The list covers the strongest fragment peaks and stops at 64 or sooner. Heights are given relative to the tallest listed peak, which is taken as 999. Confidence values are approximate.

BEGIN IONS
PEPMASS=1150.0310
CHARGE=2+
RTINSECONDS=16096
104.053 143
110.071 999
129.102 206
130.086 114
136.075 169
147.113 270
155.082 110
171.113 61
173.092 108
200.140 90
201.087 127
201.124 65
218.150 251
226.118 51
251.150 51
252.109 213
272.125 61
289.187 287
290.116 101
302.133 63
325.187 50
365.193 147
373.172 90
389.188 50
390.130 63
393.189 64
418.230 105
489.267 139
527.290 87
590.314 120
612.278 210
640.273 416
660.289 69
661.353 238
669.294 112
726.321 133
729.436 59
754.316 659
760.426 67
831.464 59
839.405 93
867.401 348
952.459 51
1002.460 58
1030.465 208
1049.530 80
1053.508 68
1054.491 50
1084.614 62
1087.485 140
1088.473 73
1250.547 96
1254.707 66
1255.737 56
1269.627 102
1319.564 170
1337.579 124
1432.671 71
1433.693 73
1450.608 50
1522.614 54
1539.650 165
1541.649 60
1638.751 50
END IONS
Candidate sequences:
- (pyro)-QYDIHNLYGYSMAVATAEAAK [0.90]
Modifications: cyclisation to pyroglutamate on the N-terminus
Mass error: -6.6 ppm
Cleavages seen: 17 of 20
Precursor neutral mass: 2298.047 Da
Assigned peaks:
- y(1), 147.113
- y(2), 218.150
- y(3), 289.187
- y(4), 418.230
- y(5), 489.267
- y(6), 590.314
- y(7), 661.353
- y(8), 760.426
- y(9), 831.464
- y(11), 1049.530
- y(13), 1269.627
- y(14), 1432.671
- b(3), 390.130
- b(5), 640.273
- b(6), 754.316
- b(7), 867.401
- b(8), 1030.465
- b(9), 1087.485
- b(10), 1250.547
- b(11), 1337.579
- b(11) 2+, 669.294
- b(13), 1539.650
- y(1)-H2O, 129.102
- y(1)-NH3, 130.086
- y(2)-H2O, 200.140
- y(2)-NH3, 201.124
- b(11)-H2O, 1319.564
- b(11)-H2O 2+, 660.289
- b(12)-H2O, 1450.608
- a(5), 612.278
- a(6), 726.321
- a(7), 839.405
- int(AT-H2O), 155.082
- int(AV), 171.113
- int(AT), 173.092
- int(AE), 201.087
- int(IH), 251.150
- int(HN), 252.109
- int(AEA), 272.125
- int(SMA), 290.116
- int(TAE), 302.133
- int(IHN), 365.193
- int(ATAE), 373.172
- int(SMAV), 389.188
- immonium M, 104.053
- immonium H, 110.071
- immonium Y, 136.075

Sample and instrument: Re-analysis of ten public label-free fecal metaproteomics datasets from healthy adults across several countries, aiming to define core and variable gut microbial functions and taxon contributions to metabolic pathways. Results are rank-based or averaged across datasets because preparation and analytical methods differ. Recorded for this sample: organism: human gut metagenome; material: feces; clinical group: healthy. Digestion protease: trypsin. For these measurements the instrument was orbitrap and fragmentation was done by HCD.